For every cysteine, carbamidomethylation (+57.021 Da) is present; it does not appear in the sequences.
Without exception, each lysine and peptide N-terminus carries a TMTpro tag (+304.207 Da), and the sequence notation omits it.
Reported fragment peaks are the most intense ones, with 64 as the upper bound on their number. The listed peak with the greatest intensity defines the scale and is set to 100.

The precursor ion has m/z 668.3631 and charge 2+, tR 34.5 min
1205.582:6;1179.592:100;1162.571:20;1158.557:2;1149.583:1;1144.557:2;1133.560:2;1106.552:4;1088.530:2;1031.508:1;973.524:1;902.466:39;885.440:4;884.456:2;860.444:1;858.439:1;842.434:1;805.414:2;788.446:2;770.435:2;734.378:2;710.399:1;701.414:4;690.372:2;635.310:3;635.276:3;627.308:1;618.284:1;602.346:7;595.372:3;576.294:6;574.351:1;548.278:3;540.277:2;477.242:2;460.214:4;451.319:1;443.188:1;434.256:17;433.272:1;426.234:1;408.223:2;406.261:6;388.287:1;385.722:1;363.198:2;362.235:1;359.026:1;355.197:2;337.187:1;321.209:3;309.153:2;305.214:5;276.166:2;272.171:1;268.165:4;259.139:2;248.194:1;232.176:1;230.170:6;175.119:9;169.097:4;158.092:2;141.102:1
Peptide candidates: {"EPAVSANSTR": 0.99}
Modifications: only the fixed ones
Chemical formula: C49[13C]7H95N15[15N]2O20
Calculated mass: 1334.7115 Da
Precursor error: +0.1 ppm
Backbone bonds with an ion: 9 of 9
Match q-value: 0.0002
Residues whose order the peaks leave open: none
Matched peaks:
y1-NH3	158.092
y1	175.119
y2-NH3	259.139
int(PAV)	268.165
y2	276.166
whole tag	305.214
y6-H2O^2	309.153
int(PAVS)	355.197
y3	363.198
a1	406.261
int(PAVSA)	426.234
b1	434.256
y4-NH3	460.214
y4	477.242
int(PAVSAN)	540.277
y5	548.278
a3	574.351
b3	602.346
y6-NH3	618.284
y6	635.310
b4	701.414
y7	734.378
b5-H2O	770.435
b5	788.446
y8	805.414
y9-H2O	884.456
y9-NH3	885.440
y9	902.466
b7	973.524

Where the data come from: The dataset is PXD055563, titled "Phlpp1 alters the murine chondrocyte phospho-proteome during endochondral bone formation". Taxonomy: Mus musculus. The sample: material: chondrocytes; extract: total protein (unenriched); fraction: 03. Digestion protease: trypsin. Source instrument: Orbitrap Fusion Lumos.